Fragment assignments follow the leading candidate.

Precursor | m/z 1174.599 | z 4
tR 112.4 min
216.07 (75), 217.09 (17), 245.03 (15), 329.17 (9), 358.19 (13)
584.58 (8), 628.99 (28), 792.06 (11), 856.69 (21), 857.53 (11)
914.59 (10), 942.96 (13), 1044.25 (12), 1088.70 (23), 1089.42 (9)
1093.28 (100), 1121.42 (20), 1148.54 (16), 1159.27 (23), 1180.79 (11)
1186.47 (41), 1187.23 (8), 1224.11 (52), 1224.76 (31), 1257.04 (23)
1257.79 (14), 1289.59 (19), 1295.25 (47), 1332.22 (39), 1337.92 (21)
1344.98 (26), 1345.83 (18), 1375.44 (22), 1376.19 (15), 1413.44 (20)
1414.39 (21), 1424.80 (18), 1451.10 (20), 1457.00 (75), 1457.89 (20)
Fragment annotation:
628.99  y(10)^2
792.06  y(13)^2
856.69  y(14)^2
1044.25  y(17)^2
1344.98  y(23)^2
1413.44  y(24)^2
1224.11  y(31)^3
1375.44  y(35)^3
216.07  b(2)
329.17  b(3)
Likeliest peptide: TNIPFLQNVLNNNQFLHGTVDTQFIDENPDLFNLRPVQNR
Conf.: highly likely, 90%
Modified residues: none; Theoretical neutral mass: 4694.3630 Da; Intensity explained: 28%; Protein match: Pyruvate carboxylase (LOC108715122, A0A1L8GCZ4); Measured neutral mass: 4694.367 Da; Residues whose order the peaks leave open: T1-N2, P4-F5, L6-V9, L10-L16, G18-Q23, F24-D26, N28-D30, L31-R40

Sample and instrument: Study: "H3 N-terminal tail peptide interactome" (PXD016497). Sample origin: Xenopus laevis. Experimental condition: material: egg extract; extract: biotinylated H3.3 N-terminal tail peptide pull-down, streptavidin beads. The protein sample was treated with trypsin for digestion. These are HCD spectra acquired on Orbitrap Fusion. Expect fragment mass errors of up to 0.5 m/z.